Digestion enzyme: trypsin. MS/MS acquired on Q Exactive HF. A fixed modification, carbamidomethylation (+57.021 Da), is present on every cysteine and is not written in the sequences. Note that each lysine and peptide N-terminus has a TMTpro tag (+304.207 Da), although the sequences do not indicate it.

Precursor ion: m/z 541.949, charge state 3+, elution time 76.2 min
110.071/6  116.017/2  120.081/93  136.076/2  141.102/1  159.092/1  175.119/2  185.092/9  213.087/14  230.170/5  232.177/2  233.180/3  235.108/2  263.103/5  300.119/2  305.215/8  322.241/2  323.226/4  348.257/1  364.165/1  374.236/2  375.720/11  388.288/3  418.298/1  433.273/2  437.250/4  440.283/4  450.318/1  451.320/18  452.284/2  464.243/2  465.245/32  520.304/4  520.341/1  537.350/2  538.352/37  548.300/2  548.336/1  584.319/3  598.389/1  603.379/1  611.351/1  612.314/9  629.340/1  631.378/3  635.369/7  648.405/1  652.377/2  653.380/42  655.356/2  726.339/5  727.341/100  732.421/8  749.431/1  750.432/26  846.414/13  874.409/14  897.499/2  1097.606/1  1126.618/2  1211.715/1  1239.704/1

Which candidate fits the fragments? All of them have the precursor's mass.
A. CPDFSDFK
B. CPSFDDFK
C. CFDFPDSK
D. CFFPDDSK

CFDFPDSK (C). Matches (b and y ions) = 3 for A, 3 for B, 10 for C and 5 for D.

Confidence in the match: secure, 99%
What each peak is: 120.081 (F immonium); 185.092 (internal PD-CO); 213.087 (internal PD); 235.108 (internal FD-CO); 263.103 (internal FD); 300.119 (internal PDS); 305.215 (tag ion); 375.720 (y4++); 437.250 (a1); 451.320 (y1); 465.245 (b1); 520.341 (y2-H2O); 538.352 (y2); 584.319 (a2); 612.314 (b2); 635.369 (y3-H2O); 653.380 (y3); 727.341 (b3); 732.421 (y4-H2O); 750.432 (y4); 846.414 (a4); 874.409 (b4); 897.499 (y5)